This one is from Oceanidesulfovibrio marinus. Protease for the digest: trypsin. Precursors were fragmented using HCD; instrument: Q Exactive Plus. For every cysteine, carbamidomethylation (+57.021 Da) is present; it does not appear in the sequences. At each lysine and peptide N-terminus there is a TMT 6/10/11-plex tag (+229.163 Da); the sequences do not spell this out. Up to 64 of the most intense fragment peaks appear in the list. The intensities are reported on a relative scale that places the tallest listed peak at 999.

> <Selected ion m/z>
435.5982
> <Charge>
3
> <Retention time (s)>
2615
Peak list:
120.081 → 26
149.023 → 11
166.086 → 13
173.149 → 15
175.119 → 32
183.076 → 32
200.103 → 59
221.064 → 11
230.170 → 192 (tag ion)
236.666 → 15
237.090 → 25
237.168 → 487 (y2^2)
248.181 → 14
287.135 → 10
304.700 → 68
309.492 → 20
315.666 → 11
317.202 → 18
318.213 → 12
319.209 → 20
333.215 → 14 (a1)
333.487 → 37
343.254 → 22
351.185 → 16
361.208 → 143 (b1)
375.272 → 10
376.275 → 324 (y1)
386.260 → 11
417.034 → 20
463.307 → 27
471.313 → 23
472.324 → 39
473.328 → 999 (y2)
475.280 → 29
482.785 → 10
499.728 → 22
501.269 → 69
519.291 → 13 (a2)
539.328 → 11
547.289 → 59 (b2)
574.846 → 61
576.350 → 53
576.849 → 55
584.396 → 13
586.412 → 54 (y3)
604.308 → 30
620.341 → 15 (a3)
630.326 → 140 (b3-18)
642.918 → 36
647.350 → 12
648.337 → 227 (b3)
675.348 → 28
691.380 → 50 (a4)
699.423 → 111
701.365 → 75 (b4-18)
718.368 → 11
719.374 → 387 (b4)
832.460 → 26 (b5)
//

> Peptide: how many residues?
The peptide has 7 residues.

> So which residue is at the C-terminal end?
K, lysine.

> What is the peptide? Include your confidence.
MWTALPK [high, 99%]

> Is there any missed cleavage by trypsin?
No missed sites.